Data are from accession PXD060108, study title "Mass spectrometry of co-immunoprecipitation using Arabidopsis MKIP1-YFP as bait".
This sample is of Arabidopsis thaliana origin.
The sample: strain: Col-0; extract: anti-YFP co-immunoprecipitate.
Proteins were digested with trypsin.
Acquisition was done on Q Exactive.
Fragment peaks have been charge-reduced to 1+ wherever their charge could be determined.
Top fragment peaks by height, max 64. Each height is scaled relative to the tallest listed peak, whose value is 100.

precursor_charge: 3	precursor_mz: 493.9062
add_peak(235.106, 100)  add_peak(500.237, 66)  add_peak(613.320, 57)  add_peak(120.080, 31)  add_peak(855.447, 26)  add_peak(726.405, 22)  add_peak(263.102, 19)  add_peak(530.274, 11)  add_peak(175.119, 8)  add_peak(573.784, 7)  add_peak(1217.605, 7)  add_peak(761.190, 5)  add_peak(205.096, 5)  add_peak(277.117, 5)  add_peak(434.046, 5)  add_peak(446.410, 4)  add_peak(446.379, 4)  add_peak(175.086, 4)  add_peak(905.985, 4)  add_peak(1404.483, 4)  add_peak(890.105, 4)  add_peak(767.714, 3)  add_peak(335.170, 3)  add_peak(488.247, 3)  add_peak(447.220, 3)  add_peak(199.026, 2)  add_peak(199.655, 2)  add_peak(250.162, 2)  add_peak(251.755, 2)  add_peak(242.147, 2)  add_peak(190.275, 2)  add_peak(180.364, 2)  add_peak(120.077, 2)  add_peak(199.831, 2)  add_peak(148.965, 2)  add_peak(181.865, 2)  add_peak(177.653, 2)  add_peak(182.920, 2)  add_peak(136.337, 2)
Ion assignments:
- 235.11: a(2)
- 500.24: y(4)
- 613.32: y(5)
- 120.08: Imm-F
- 855.45: y(7)
- 726.41: y(6)
- 263.10: b(2)
- 530.27: y(9)^2+
- 175.12: y(1)
- 573.78: y(10)^2+
- 1217.61: y(11)
- 205.10: internal-GF
- 277.12: internal-FE
- 447.22: internal-GFEL
Shortlist:
* DFASGFELLGMHR 99%
Modifications: none | Precursor mass error: -0.6 ppm | Bond coverage: 8 of 12 | Order not fixed by the main ion series: D1-F2, G5-F6, G10-H12